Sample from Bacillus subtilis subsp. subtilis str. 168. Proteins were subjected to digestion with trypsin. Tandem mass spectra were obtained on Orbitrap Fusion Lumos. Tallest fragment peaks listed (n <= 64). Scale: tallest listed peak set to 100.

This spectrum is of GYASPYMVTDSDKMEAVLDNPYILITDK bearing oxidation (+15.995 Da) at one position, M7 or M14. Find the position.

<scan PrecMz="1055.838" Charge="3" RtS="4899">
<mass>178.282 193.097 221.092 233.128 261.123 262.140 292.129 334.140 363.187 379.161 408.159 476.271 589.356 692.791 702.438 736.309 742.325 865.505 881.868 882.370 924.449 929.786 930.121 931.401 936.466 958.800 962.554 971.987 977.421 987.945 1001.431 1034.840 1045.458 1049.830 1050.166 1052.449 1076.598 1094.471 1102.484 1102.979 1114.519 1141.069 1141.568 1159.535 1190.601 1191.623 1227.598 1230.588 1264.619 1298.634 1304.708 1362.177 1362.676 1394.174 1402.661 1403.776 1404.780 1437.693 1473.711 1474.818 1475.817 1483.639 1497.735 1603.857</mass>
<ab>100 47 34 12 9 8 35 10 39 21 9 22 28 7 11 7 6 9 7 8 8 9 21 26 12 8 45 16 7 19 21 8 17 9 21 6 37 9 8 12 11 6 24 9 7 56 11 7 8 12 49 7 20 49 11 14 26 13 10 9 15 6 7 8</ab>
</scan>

The modification is located at M7, i.e. GYASPYM[Oxidation]VTDSDKMEAVLDNPYILITDK. Take y20 2+ at 1141.069 and y21 2+ at 1190.601: this evidence fits M7 and not M14.

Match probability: 98%
Fragment matches: [(262.140, "y2"), (363.187, "y3"), (476.271, "y4"), (589.356, "y5"), (702.438, "y6"), (865.505, "y7"), (962.554, "y8"), (1076.598, "y9"), (1191.623, "y10"), (1304.708, "y11"), (1403.776, "y12"), (1474.818, "y13"), (1603.857, "y14"), (1141.069, "y20 2+"), (1190.601, "y21 2+"), (1394.174, "y24 2+"), (1437.693, "y25 2+"), (958.800, "y25 3+"), (221.092, "b2"), (292.129, "b3"), (379.161, "b4"), (881.868, "b16 2+"), (931.401, "b17 2+"), (987.945, "b18 2+"), (1045.458, "b19 2+"), (1102.484, "b20 2+"), (1362.177, "y24-CH4SO 2+"), (193.097, "a2"), (1049.830, "prec-H2O 3+"), (1050.166, "prec-NH3 3+"), (233.128, "int PY-CO"), (261.123, "int PY"), (408.159, "int PYM[Oxidation]"), (882.370, "b16 2+ M+1"), (1102.979, "b20 2+ M+1"), (1362.676, "y24-CH4SO 2+ M+1"), (1475.817, "y13 M+1")]